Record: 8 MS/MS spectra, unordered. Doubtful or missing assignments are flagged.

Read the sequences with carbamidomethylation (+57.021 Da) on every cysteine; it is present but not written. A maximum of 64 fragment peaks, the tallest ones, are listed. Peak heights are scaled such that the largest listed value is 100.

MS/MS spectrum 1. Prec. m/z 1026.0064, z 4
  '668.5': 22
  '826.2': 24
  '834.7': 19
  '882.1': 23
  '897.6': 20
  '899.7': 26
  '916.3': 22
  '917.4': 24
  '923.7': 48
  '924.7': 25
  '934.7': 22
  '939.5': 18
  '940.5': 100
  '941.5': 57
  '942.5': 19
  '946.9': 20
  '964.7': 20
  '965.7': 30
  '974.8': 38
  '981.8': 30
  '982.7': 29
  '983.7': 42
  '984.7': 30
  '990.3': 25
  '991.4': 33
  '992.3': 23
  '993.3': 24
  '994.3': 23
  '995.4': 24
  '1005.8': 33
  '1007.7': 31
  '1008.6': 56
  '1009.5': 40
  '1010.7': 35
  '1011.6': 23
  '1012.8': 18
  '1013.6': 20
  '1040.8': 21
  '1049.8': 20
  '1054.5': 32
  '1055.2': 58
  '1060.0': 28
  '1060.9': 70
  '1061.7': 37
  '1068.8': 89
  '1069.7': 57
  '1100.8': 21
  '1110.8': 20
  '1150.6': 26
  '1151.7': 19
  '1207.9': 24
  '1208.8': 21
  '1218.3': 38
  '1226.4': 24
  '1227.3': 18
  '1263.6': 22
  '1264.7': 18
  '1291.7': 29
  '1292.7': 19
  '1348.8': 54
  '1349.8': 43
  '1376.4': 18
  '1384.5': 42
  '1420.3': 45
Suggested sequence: HSGQTWSGVPIIAANM(+15.99)DTVGTFEMAQALAGFDILTAVHK (about even); else HSGQTWSGVPIIAANMDTVGTFEM(+15.99)AQALAGFDILTAVHK (less likely)
Fragment ions for the leading candidate:
  '668.5': 22 [y_6]
  '826.2': 24 [?]
  '834.7': 19 [?]
  '882.1': 23 [?]
  '897.6': 20 [?]
  '899.7': 26 [y_25^3]
  '916.3': 22 [?]
  '917.4': 24 [?]
  '923.7': 48 [?]
  '924.7': 25 [?]
  '934.7': 22 [?]
  '939.5': 18 [?]
  '940.5': 100 [b_9]
  '941.5': 57 [b_9 isotope]
  '942.5': 19 [?]
  '946.9': 20 [?]
  '964.7': 20 [?]
  '965.7': 30 [?]
  '974.8': 38 [?]
  '981.8': 30 [?]
  '982.7': 29 [?]
  '983.7': 42 [?]
  '984.7': 30 [?]
  '990.3': 25 [?]
  '991.4': 33 [b_19^2]
  '992.3': 23 [?]
  '993.3': 24 [?]
  '994.3': 23 [?]
  '995.4': 24 [?]
  '1005.8': 33 [?]
  '1007.7': 31 [?]
  '1008.6': 56 [?]
  '1009.5': 40 [?]
  '1010.7': 35 [?]
  '1011.6': 23 [?]
  '1012.8': 18 [?]
  '1013.6': 20 [?]
  '1040.8': 21 [?]
  '1049.8': 20 [?]
  '1054.5': 32 [?]
  '1055.2': 58 [?]
  '1060.0': 28 [?]
  '1060.9': 70 [y_20^2]
  '1061.7': 37 [?]
  '1068.8': 89 [?]
  '1069.7': 57 [?]
  '1100.8': 21 [y_10 or y_32-18^3]
  '1110.8': 20 [?]
  '1150.6': 26 [b_11]
  '1151.7': 19 [b_11 isotope]
  '1207.9': 24 [?]
  '1208.8': 21 [?]
  '1218.3': 38 [y_23^2]
  '1226.4': 24 [?]
  '1227.3': 18 [?]
  '1263.6': 22 [b_12]
  '1264.7': 18 [b_12 isotope]
  '1291.7': 29 [y_24^2]
  '1292.7': 19 [?]
  '1348.8': 54 [y_25^2]
  '1349.8': 43 [?]
  '1376.4': 18 [?]
  '1384.5': 42 [y_26^2]
  '1420.3': 45 [?]

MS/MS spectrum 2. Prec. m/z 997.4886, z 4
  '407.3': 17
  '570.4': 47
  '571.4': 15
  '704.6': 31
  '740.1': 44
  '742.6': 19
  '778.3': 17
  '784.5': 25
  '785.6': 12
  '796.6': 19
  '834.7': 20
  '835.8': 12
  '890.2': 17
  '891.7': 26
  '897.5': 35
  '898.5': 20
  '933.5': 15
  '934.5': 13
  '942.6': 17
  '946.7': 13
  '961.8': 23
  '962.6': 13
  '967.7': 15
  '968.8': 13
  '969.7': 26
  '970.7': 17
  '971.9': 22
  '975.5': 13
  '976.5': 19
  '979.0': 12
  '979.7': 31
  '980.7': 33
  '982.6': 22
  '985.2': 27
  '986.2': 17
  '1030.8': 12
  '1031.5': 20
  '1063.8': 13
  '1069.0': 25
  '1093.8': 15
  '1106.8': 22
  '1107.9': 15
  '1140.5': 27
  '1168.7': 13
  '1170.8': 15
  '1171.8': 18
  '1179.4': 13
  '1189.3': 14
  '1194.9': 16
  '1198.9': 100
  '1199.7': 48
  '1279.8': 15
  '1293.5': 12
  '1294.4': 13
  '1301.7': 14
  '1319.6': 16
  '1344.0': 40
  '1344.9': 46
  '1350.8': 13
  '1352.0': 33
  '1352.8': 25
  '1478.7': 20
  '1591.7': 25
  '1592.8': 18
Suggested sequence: IAPIFFNTMEDAGALPIEVDVSNLNM(+15.99)GDVIDVYPYK (highly likely)
Fragment ions:
  '407.3': 17 [y_3]
  '570.4': 47 [y_4]
  '571.4': 15 [y_4 isotope]
  '704.6': 31 [b_13^2]
  '740.1': 44 [b_14^2]
  '742.6': 19 [?]
  '778.3': 17 [?]
  '784.5': 25 [y_6]
  '785.6': 12 [y_6 isotope]
  '796.6': 19 [?]
  '834.7': 20 [?]
  '835.8': 12 [?]
  '890.2': 17 [?]
  '891.7': 26 [?]
  '897.5': 35 [y_7]
  '898.5': 20 [y_7 isotope]
  '933.5': 15 [?]
  '934.5': 13 [?]
  '942.6': 17 [?]
  '946.7': 13 [?]
  '961.8': 23 [?]
  '962.6': 13 [?]
  '967.7': 15 [?]
  '968.8': 13 [?]
  '969.7': 26 [?]
  '970.7': 17 [?]
  '971.9': 22 [?]
  '975.5': 13 [?]
  '976.5': 19 [?]
  '979.0': 12 [?]
  '979.7': 31 [y_17^2]
  '980.7': 33 [?]
  '982.6': 22 [?]
  '985.2': 27 [?]
  '986.2': 17 [?]
  '1030.8': 12 [?]
  '1031.5': 20 [?]
  '1063.8': 13 [?]
  '1069.0': 25 [?]
  '1093.8': 15 [y_19^2]
  '1106.8': 22 [?]
  '1107.9': 15 [?]
  '1140.5': 27 [?]
  '1168.7': 13 [y_10]
  '1170.8': 15 [?]
  '1171.8': 18 [?]
  '1179.4': 13 [?]
  '1189.3': 14 [?]
  '1194.9': 16 [?]
  '1198.9': 100 [y_21^2]
  '1199.7': 48 [?]
  '1279.8': 15 [b_24^2 or b_11]
  '1293.5': 12 [?]
  '1294.4': 13 [?]
  '1301.7': 14 [?]
  '1319.6': 16 [y_24^2]
  '1344.0': 40 [?]
  '1344.9': 46 [?]
  '1350.8': 13 [b_12]
  '1352.0': 33 [?]
  '1352.8': 25 [?]
  '1478.7': 20 [b_14]
  '1591.7': 25 [b_15]
  '1592.8': 18 [?]

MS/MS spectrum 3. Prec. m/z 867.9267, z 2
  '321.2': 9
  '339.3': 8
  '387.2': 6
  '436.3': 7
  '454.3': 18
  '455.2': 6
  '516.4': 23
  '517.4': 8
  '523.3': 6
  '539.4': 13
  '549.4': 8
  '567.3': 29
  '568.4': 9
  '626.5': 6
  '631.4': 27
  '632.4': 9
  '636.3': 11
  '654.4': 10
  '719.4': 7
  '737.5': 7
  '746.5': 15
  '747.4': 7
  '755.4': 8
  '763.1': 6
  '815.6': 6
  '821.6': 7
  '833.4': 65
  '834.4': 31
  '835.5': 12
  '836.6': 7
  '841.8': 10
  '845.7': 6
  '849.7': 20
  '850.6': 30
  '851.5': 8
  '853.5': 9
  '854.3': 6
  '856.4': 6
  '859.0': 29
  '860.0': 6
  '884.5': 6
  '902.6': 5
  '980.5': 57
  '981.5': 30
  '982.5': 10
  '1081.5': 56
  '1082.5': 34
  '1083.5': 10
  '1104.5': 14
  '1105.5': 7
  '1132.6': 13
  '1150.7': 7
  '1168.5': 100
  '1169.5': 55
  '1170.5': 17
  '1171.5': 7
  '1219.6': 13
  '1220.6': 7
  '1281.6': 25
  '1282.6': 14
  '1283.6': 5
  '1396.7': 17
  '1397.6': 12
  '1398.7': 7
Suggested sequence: (-17.03)-QKVDLSTFSDDEVLR (almost certain)
Fragment ions:
  '321.2': 9 [b_3-18]
  '339.3': 8 [b_3]
  '387.2': 6 [y_3]
  '436.3': 7 [b_4-18]
  '454.3': 18 [b_4]
  '455.2': 6 [b_4 isotope]
  '516.4': 23 [y_4]
  '517.4': 8 [y_4 isotope]
  '523.3': 6 [?]
  '539.4': 13 [a_5]
  '549.4': 8 [b_5-18]
  '567.3': 29 [b_5]
  '568.4': 9 [b_5 isotope]
  '626.5': 6 [a_6]
  '631.4': 27 [y_5]
  '632.4': 9 [y_5 isotope]
  '636.3': 11 [b_6-18]
  '654.4': 10 [b_6]
  '719.4': 7 [?]
  '737.5': 7 [b_7-18]
  '746.5': 15 [y_6]
  '747.4': 7 [y_6 isotope]
  '755.4': 8 [b_7]
  '763.1': 6 [?]
  '815.6': 6 [?]
  '821.6': 7 [?]
  '833.4': 65 [y_7]
  '834.4': 31 [y_7 isotope]
  '835.5': 12 [?]
  '836.6': 7 [?]
  '841.8': 10 [?]
  '845.7': 6 [?]
  '849.7': 20 [?]
  '850.6': 30 [?]
  '851.5': 8 [?]
  '853.5': 9 [?]
  '854.3': 6 [?]
  '856.4': 6 [?]
  '859.0': 29 [parent-18^2]
  '860.0': 6 [?]
  '884.5': 6 [b_8-18]
  '902.6': 5 [b_8]
  '980.5': 57 [y_8]
  '981.5': 30 [y_8 isotope]
  '982.5': 10 [?]
  '1081.5': 56 [y_9]
  '1082.5': 34 [y_9 isotope]
  '1083.5': 10 [?]
  '1104.5': 14 [b_10]
  '1105.5': 7 [b_10 isotope]
  '1132.6': 13 [?]
  '1150.7': 7 [y_10-18]
  '1168.5': 100 [y_10]
  '1169.5': 55 [y_10 isotope]
  '1170.5': 17 [?]
  '1171.5': 7 [?]
  '1219.6': 13 [b_11]
  '1220.6': 7 [b_11 isotope]
  '1281.6': 25 [y_11]
  '1282.6': 14 [y_11 isotope]
  '1283.6': 5 [?]
  '1396.7': 17 [y_12]
  '1397.6': 12 [y_12 isotope]
  '1398.7': 7 [?]

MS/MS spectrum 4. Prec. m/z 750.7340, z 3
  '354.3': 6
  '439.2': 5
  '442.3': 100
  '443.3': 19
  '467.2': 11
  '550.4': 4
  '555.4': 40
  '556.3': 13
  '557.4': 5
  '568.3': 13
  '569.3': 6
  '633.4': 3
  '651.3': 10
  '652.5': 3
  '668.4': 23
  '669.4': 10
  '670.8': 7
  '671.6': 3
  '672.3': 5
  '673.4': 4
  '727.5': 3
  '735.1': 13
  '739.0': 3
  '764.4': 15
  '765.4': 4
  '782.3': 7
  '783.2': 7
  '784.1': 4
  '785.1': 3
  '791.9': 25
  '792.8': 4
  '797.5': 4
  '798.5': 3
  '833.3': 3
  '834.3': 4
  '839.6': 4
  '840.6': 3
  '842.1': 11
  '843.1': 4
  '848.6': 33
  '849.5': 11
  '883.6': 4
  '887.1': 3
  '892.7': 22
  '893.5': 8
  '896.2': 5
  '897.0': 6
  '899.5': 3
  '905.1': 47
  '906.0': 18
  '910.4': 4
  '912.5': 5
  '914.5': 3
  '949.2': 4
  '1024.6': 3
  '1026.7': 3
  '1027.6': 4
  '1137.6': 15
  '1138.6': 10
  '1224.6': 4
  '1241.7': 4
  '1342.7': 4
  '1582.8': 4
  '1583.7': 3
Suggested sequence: (-17.03)-QELLTTLQNLSNDELLPVAR (almost certain)
Fragment ions:
  '354.3': 6 [b_3]
  '439.2': 5 [a_4]
  '442.3': 100 [y_4]
  '443.3': 19 [y_4 isotope]
  '467.2': 11 [b_4]
  '550.4': 4 [b_5-18]
  '555.4': 40 [y_5]
  '556.3': 13 [y_5 isotope]
  '557.4': 5 [?]
  '568.3': 13 [b_5]
  '569.3': 6 [?]
  '633.4': 3 [?]
  '651.3': 10 [b_6-18]
  '652.5': 3 [b_6-18 isotope]
  '668.4': 23 [y_6]
  '669.4': 10 [?]
  '670.8': 7 [y_12^2]
  '671.6': 3 [?]
  '672.3': 5 [?]
  '673.4': 4 [?]
  '727.5': 3 [b_13^2]
  '735.1': 13 [y_13^2]
  '739.0': 3 [?]
  '764.4': 15 [b_7-18]
  '765.4': 4 [?]
  '782.3': 7 [?]
  '783.2': 7 [?]
  '784.1': 4 [?]
  '785.1': 3 [?]
  '791.9': 25 [b_14^2 or y_14^2]
  '792.8': 4 [?]
  '797.5': 4 [y_7]
  '798.5': 3 [?]
  '833.3': 3 [?]
  '834.3': 4 [?]
  '839.6': 4 [b_15-18^2]
  '840.6': 3 [?]
  '842.1': 11 [y_15^2]
  '843.1': 4 [?]
  '848.6': 33 [b_15^2]
  '849.5': 11 [?]
  '883.6': 4 [?]
  '887.1': 3 [?]
  '892.7': 22 [y_16^2]
  '893.5': 8 [?]
  '896.2': 5 [?]
  '897.0': 6 [?]
  '899.5': 3 [?]
  '905.1': 47 [b_16^2]
  '906.0': 18 [?]
  '910.4': 4 [b_8]
  '912.5': 5 [y_8]
  '914.5': 3 [?]
  '949.2': 4 [y_17^2]
  '1024.6': 3 [b_9]
  '1026.7': 3 [y_9]
  '1027.6': 4 [?]
  '1137.6': 15 [b_10]
  '1138.6': 10 [b_10 isotope]
  '1224.6': 4 [b_11]
  '1241.7': 4 [?]
  '1342.7': 4 [?]
  '1582.8': 4 [b_14]
  '1583.7': 3 [b_14 isotope]

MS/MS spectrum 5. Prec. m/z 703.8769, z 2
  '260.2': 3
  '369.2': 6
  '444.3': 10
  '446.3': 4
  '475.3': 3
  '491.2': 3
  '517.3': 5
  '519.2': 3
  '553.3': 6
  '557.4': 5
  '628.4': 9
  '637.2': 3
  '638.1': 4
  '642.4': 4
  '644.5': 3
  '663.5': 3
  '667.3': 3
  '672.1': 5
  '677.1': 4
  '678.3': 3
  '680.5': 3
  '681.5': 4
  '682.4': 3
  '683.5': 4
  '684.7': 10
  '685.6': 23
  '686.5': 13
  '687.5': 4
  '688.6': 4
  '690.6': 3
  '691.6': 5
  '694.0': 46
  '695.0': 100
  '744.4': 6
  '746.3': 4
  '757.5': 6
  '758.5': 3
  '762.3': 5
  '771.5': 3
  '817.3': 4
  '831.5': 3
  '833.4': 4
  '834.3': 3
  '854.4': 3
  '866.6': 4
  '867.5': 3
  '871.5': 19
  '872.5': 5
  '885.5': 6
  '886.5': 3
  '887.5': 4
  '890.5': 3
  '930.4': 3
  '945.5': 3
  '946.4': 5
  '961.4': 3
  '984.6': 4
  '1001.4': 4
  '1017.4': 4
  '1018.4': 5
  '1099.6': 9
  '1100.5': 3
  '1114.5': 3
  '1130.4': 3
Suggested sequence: QYDINEAISLLK (highly likely)
Fragment ions:
  '260.2': 3 [y_2]
  '369.2': 6 [?]
  '444.3': 10 [y_8^2]
  '446.3': 4 [?]
  '475.3': 3 [?]
  '491.2': 3 [?]
  '517.3': 5 [?]
  '519.2': 3 [?]
  '553.3': 6 [?]
  '557.4': 5 [?]
  '628.4': 9 [?]
  '637.2': 3 [?]
  '638.1': 4 [?]
  '642.4': 4 [?]
  '644.5': 3 [y_6]
  '663.5': 3 [?]
  '667.3': 3 [?]
  '672.1': 5 [?]
  '677.1': 4 [?]
  '678.3': 3 [?]
  '680.5': 3 [?]
  '681.5': 4 [?]
  '682.4': 3 [?]
  '683.5': 4 [?]
  '684.7': 10 [?]
  '685.6': 23 [?]
  '686.5': 13 [?]
  '687.5': 4 [?]
  '688.6': 4 [?]
  '690.6': 3 [?]
  '691.6': 5 [?]
  '694.0': 46 [?]
  '695.0': 100 [parent-18^2]
  '744.4': 6 [?]
  '746.3': 4 [b_6-17]
  '757.5': 6 [?]
  '758.5': 3 [?]
  '762.3': 5 [?]
  '771.5': 3 [?]
  '817.3': 4 [b_7-17]
  '831.5': 3 [?]
  '833.4': 4 [?]
  '834.3': 3 [?]
  '854.4': 3 [?]
  '866.6': 4 [?]
  '867.5': 3 [?]
  '871.5': 19 [?]
  '872.5': 5 [?]
  '885.5': 6 [?]
  '886.5': 3 [?]
  '887.5': 4 [y_8]
  '890.5': 3 [?]
  '930.4': 3 [b_8-17]
  '945.5': 3 [?]
  '946.4': 5 [?]
  '961.4': 3 [?]
  '984.6': 4 [?]
  '1001.4': 4 [?]
  '1017.4': 4 [b_9-17]
  '1018.4': 5 [?]
  '1099.6': 9 [?]
  '1100.5': 3 [?]
  '1114.5': 3 [?]
  '1130.4': 3 [b_10-17]

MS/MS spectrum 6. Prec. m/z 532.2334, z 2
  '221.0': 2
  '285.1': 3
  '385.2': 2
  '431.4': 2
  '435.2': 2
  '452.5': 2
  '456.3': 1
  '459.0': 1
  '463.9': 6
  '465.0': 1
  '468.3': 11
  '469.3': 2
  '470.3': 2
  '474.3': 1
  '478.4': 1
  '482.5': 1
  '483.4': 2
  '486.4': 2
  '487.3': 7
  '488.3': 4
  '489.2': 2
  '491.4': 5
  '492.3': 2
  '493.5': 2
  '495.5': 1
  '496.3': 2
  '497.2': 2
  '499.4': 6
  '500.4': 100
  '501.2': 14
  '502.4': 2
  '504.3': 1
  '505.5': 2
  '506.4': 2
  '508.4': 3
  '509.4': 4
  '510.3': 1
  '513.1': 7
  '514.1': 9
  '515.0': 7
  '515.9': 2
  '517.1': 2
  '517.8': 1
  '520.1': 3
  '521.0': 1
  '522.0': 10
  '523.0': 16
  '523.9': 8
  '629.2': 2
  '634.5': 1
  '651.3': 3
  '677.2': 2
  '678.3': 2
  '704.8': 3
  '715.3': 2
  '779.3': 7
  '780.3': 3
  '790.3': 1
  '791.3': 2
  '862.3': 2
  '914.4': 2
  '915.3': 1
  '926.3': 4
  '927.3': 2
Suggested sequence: HM(+15.99)QSELM(+15.99)R (highly likely)
Fragment ions:
  '221.0': 2 [?]
  '285.1': 3 [b_2]
  '385.2': 2 [?]
  '431.4': 2 [?]
  '435.2': 2 [?]
  '452.5': 2 [?]
  '456.3': 1 [?]
  '459.0': 1 [?]
  '463.9': 6 [y_7^2]
  '465.0': 1 [?]
  '468.3': 11 [?]
  '469.3': 2 [?]
  '470.3': 2 [?]
  '474.3': 1 [?]
  '478.4': 1 [?]
  '482.5': 1 [?]
  '483.4': 2 [?]
  '486.4': 2 [?]
  '487.3': 7 [?]
  '488.3': 4 [?]
  '489.2': 2 [?]
  '491.4': 5 [?]
  '492.3': 2 [?]
  '493.5': 2 [?]
  '495.5': 1 [?]
  '496.3': 2 [?]
  '497.2': 2 [?]
  '499.4': 6 [?]
  '500.4': 100 [b_4]
  '501.2': 14 [b_4 isotope]
  '502.4': 2 [?]
  '504.3': 1 [?]
  '505.5': 2 [?]
  '506.4': 2 [?]
  '508.4': 3 [?]
  '509.4': 4 [?]
  '510.3': 1 [?]
  '513.1': 7 [?]
  '514.1': 9 [?]
  '515.0': 7 [?]
  '515.9': 2 [?]
  '517.1': 2 [?]
  '517.8': 1 [?]
  '520.1': 3 [?]
  '521.0': 1 [?]
  '522.0': 10 [?]
  '523.0': 16 [parent-18^2]
  '523.9': 8 [?]
  '629.2': 2 [b_5]
  '634.5': 1 [?]
  '651.3': 3 [y_5]
  '677.2': 2 [?]
  '678.3': 2 [?]
  '704.8': 3 [?]
  '715.3': 2 [?]
  '779.3': 7 [y_6]
  '780.3': 3 [y_6 isotope]
  '790.3': 1 [?]
  '791.3': 2 [?]
  '862.3': 2 [?]
  '914.4': 2 [?]
  '915.3': 1 [?]
  '926.3': 4 [y_7]
  '927.3': 2 [y_7 isotope]

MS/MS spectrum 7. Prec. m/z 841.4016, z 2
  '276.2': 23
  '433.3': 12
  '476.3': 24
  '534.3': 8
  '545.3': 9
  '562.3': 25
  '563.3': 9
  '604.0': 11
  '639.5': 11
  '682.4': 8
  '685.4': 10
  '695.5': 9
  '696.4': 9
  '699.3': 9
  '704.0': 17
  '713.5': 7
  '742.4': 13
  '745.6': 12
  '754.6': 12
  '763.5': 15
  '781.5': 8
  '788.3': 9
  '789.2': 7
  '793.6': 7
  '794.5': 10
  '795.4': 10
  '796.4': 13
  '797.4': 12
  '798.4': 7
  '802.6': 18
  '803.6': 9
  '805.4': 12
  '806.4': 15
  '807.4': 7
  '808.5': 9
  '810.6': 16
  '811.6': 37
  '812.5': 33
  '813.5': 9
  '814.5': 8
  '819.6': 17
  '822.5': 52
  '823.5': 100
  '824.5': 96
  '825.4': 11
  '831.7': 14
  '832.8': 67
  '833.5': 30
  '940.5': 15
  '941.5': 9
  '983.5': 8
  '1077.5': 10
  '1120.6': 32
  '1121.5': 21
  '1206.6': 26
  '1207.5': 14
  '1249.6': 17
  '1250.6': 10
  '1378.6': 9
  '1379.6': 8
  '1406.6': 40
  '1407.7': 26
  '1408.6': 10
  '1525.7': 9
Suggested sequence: RFEEHLQHEAETR (almost certain)
Fragment ions:
  '276.2': 23 [y_2]
  '433.3': 12 [b_3]
  '476.3': 24 [y_4]
  '534.3': 8 [a_4]
  '545.3': 9 [b_4-17]
  '562.3': 25 [b_4]
  '563.3': 9 [b_4 isotope]
  '604.0': 11 [b_9^2]
  '639.5': 11 [b_10^2]
  '682.4': 8 [b_5-17]
  '685.4': 10 [?]
  '695.5': 9 [?]
  '696.4': 9 [?]
  '699.3': 9 [b_5]
  '704.0': 17 [b_11^2]
  '713.5': 7 [?]
  '742.4': 13 [y_6]
  '745.6': 12 [?]
  '754.6': 12 [b_12^2 or y_12-18^2]
  '763.5': 15 [y_12^2]
  '781.5': 8 [?]
  '788.3': 9 [?]
  '789.2': 7 [?]
  '793.6': 7 [?]
  '794.5': 10 [?]
  '795.4': 10 [b_6-17]
  '796.4': 13 [?]
  '797.4': 12 [?]
  '798.4': 7 [?]
  '802.6': 18 [?]
  '803.6': 9 [?]
  '805.4': 12 [?]
  '806.4': 15 [?]
  '807.4': 7 [?]
  '808.5': 9 [?]
  '810.6': 16 [?]
  '811.6': 37 [?]
  '812.5': 33 [?]
  '813.5': 9 [?]
  '814.5': 8 [?]
  '819.6': 17 [?]
  '822.5': 52 [?]
  '823.5': 100 [?]
  '824.5': 96 [?]
  '825.4': 11 [?]
  '831.7': 14 [?]
  '832.8': 67 [parent-18^2]
  '833.5': 30 [?]
  '940.5': 15 [b_7]
  '941.5': 9 [b_7 isotope]
  '983.5': 8 [y_8]
  '1077.5': 10 [b_8]
  '1120.6': 32 [y_9]
  '1121.5': 21 [y_9 isotope]
  '1206.6': 26 [b_9]
  '1207.5': 14 [b_9 isotope]
  '1249.6': 17 [y_10]
  '1250.6': 10 [y_10 isotope]
  '1378.6': 9 [y_11]
  '1379.6': 8 [y_11 isotope]
  '1406.6': 40 [b_11]
  '1407.7': 26 [b_11 isotope]
  '1408.6': 10 [?]
  '1525.7': 9 [y_12]

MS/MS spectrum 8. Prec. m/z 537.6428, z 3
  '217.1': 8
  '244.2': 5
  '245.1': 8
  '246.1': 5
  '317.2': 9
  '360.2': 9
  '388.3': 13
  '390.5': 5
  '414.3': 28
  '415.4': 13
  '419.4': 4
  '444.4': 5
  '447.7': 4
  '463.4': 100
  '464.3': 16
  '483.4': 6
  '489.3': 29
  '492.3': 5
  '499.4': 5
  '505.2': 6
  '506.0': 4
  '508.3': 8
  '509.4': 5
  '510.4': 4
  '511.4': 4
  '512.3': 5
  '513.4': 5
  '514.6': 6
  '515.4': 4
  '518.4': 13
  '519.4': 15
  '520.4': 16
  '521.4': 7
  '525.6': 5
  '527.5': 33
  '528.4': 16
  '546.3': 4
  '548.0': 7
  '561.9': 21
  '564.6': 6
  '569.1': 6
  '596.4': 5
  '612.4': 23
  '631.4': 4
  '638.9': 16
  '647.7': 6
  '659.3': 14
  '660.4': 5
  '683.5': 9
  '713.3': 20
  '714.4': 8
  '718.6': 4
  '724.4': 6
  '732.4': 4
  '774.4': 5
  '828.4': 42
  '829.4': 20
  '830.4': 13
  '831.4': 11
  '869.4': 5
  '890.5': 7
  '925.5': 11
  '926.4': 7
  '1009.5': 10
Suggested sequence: VALAQLQLGDITAAAR (highly likely)
Fragment ions:
  '217.1': 8 [?]
  '244.2': 5 [?]
  '245.1': 8 [y_5^2]
  '246.1': 5 [?]
  '317.2': 9 [y_3]
  '360.2': 9 [?]
  '388.3': 13 [y_4]
  '390.5': 5 [?]
  '414.3': 28 [?]
  '415.4': 13 [?]
  '419.4': 4 [b_8^2]
  '444.4': 5 [y_9^2]
  '447.7': 4 [?]
  '463.4': 100 [?]
  '464.3': 16 [?]
  '483.4': 6 [b_5]
  '489.3': 29 [y_5]
  '492.3': 5 [?]
  '499.4': 5 [?]
  '505.2': 6 [?]
  '506.0': 4 [?]
  '508.3': 8 [y_10^2]
  '509.4': 5 [?]
  '510.4': 4 [?]
  '511.4': 4 [?]
  '512.3': 5 [?]
  '513.4': 5 [?]
  '514.6': 6 [?]
  '515.4': 4 [?]
  '518.4': 13 [?]
  '519.4': 15 [?]
  '520.4': 16 [?]
  '521.4': 7 [?]
  '525.6': 5 [?]
  '527.5': 33 [?]
  '528.4': 16 [?]
  '546.3': 4 [?]
  '548.0': 7 [?]
  '561.9': 21 [b_11^2]
  '564.6': 6 [?]
  '569.1': 6 [?]
  '596.4': 5 [b_6]
  '612.4': 23 [b_12^2]
  '631.4': 4 [?]
  '638.9': 16 [b_13-18^2]
  '647.7': 6 [?]
  '659.3': 14 [?]
  '660.4': 5 [?]
  '683.5': 9 [b_14^2]
  '713.3': 20 [?]
  '714.4': 8 [?]
  '718.6': 4 [?]
  '724.4': 6 [b_7]
  '732.4': 4 [?]
  '774.4': 5 [y_8]
  '828.4': 42 [?]
  '829.4': 20 [?]
  '830.4': 13 [?]
  '831.4': 11 [?]
  '869.4': 5 [?]
  '890.5': 7 [?]
  '925.5': 11 [?]
  '926.4': 7 [?]
  '1009.5': 10 [b_10]

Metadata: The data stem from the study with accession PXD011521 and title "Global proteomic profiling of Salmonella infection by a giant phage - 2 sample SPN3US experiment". Digest: trypsin. MS instrument: LTQ Orbitrap Velos. Expect fragment mass errors of up to 0.5 m/z.